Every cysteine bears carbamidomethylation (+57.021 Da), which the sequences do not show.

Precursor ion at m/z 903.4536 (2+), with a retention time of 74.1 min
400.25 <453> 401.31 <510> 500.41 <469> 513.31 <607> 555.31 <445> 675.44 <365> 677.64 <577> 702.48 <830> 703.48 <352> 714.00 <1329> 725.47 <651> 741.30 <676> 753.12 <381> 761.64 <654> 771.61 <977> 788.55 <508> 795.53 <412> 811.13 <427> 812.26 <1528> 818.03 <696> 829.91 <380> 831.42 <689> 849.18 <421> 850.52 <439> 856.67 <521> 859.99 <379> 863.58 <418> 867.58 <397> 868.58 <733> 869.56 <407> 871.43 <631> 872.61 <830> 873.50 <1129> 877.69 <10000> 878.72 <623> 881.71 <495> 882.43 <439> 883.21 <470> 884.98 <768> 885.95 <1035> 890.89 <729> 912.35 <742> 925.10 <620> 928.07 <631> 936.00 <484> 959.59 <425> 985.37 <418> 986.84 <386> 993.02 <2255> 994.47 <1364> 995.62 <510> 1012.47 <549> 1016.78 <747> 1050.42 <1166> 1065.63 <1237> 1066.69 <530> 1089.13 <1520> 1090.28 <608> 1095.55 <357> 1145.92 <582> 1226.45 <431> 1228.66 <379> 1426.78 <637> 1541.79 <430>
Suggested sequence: TYDPTYAYEMAVIIR
Certainty: 0.99
Modifications: none | Theoretical neutral mass: 1804.8706 Da | Precursor error: +12.2 ppm | Share of listed intensity explained: 24%
Peak identities: y(3) = 401.31, y(4) = 500.41, y(6) = 702.48, y(6) M+1 = 703.48, y(12)++ = 714.00, b(6) = 741.30, y(13)++ = 771.61, b(7) = 812.26, y(7) = 831.42, y(8) = 994.47, y(8) M+1 = 995.62, y(9) = 1065.63, y(9) M+1 = 1066.69, y(10) = 1228.66, y(12) = 1426.78, y(13) = 1541.79

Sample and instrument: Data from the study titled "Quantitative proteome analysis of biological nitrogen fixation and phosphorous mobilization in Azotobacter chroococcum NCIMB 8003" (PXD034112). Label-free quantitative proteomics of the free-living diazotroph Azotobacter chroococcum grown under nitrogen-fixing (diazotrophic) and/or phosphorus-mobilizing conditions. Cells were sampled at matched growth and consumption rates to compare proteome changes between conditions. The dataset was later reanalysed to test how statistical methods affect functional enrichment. Enzyme: trypsin. Fragmentation was carried out by CID, with Orbitrap Fusion as the instrument. The fragment scans are low resolution (about ±0.5 m/z).